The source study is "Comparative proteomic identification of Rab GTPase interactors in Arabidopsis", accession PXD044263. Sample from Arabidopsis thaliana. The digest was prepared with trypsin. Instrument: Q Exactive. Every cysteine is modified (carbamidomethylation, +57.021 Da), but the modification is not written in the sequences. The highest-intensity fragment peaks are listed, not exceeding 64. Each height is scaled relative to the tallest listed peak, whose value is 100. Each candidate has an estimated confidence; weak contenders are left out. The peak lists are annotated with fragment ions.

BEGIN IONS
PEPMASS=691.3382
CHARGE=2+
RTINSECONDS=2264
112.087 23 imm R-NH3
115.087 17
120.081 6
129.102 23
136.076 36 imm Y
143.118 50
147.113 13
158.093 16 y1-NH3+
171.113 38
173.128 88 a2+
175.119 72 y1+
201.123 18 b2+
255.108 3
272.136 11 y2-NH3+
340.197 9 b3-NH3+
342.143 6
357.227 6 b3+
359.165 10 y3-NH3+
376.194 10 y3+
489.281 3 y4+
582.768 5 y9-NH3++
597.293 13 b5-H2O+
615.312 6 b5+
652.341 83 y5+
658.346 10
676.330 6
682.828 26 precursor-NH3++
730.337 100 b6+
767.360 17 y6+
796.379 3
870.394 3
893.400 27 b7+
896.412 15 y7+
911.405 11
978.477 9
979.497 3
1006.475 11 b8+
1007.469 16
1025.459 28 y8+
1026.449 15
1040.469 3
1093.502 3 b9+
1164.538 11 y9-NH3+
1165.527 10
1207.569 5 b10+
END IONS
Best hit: SLREEDYLSNR
Confidence in the match: 99%
Theoretical neutral mass: 1380.6634 Da
Error: -1.1 ppm
Explained intensity: 73%
Cleavages seen: 9 of 10
Measured neutral mass: 1380.662 Da